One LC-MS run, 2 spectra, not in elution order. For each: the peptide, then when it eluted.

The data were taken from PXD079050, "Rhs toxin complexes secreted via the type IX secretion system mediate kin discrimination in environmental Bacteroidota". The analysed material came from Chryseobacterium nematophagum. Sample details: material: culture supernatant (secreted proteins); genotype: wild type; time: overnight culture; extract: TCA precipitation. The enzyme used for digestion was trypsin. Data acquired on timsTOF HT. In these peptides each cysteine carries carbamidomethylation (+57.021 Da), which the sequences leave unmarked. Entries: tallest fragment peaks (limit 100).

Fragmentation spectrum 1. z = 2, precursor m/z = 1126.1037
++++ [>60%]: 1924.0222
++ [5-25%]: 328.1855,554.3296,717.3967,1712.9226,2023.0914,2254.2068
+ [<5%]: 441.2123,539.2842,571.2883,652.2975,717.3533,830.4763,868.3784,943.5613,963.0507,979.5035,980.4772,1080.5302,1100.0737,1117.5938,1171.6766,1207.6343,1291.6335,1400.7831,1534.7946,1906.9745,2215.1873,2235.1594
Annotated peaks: 554.3296 = y5, 717.3967 = y6 +Y, 830.4763 = y7 +I, 943.5613 = y8 +L, 1171.6766 = y10 +DI, 1400.7831 = y12 +QT, 1712.9226 = y15 +PTN, 1924.0222 = y17 +PN, 2023.0914 = y18 +V, 328.1855 = b3 +Q(deam)VV, 539.2842 = b5 +PN, 1080.5302 = b10, 1534.7946 = b14, 1906.9745 = y17-NH3, 1291.6335 = b12-NH3, 1117.5938 = p-NH3^2, 441.2123 = PTNQ internal
Best match: Q(deam)VVPNPTNQTDILIYPNPVK (0.95)
Elution time: 47.7 minutes

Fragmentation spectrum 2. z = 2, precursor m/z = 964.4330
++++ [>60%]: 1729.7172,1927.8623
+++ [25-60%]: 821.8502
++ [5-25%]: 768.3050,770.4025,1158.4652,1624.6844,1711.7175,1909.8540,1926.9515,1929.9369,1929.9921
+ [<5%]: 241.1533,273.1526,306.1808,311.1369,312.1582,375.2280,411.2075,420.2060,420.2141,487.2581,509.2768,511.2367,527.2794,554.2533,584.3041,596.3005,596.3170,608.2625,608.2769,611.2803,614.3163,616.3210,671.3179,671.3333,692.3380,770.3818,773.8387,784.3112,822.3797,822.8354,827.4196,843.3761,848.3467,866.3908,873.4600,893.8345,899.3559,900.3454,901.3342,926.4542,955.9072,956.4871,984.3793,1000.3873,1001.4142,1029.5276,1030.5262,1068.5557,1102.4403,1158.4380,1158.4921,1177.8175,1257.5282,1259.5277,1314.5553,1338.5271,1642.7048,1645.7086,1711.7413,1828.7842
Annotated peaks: 420.2060 = y4, 608.2769 = y6 +MG, 768.3050 = y7 +C, 899.3559 = y8 +M, 1000.3873 = y9 +T, 1158.4652 = y11 +GT, 1257.5282 = y12 +V, 1314.5553 = y13 +G, 1642.7048 = y17, 821.8502 = y17^2, 1729.7172 = y18 +S, 1828.7842 = y19 +V, 527.2794 = b6, 614.3163 = b7 +S, 671.3333 = b8 +G, 770.4025 = b9 +V, 827.4196 = b10 +G, 1029.5276 = b12 +TT, 1624.6844 = y17-H2O, 1711.7175 = y18-H2O, 509.2768 = b6-H2O, 596.3005 = b7-H2O, 955.9072 = p-NH3^2, 1927.8623 = p, 1030.5262 = b12 13C
Best match: VVSPSGSGVGTTMCMGN(deam)GTK (0.90)
Elution time: 31.3 minutes